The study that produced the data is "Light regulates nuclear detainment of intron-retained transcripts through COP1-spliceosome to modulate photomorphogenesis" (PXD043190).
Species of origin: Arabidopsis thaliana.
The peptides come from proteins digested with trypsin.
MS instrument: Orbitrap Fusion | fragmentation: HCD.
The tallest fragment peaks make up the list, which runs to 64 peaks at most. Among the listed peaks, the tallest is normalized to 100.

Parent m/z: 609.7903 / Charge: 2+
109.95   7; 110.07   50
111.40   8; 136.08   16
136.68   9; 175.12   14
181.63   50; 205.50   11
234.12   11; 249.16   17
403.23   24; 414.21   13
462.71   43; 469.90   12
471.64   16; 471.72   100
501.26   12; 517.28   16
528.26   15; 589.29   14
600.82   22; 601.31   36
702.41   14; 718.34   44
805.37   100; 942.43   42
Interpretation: YLHSEADVER 99%
Modified residues: none
Calculated monoisotopic mass: 1217.5677 Da
Precursor error: -1.3 ppm
Bonds covered: 7 of 9
Precursor neutral mass: 1217.566 Da
Peak identities: immonium H = 110.07 | immonium Y = 136.08 | y1 = 175.12 | a2 = 249.16 | y3 = 403.23 | b3 = 414.21 | y8-H2O²⁺ = 462.71 | y8²⁺ = 471.72 | y9²⁺ = 528.26 | y5 = 589.29 | y6 = 718.34 | y7 = 805.37 | y8 = 942.43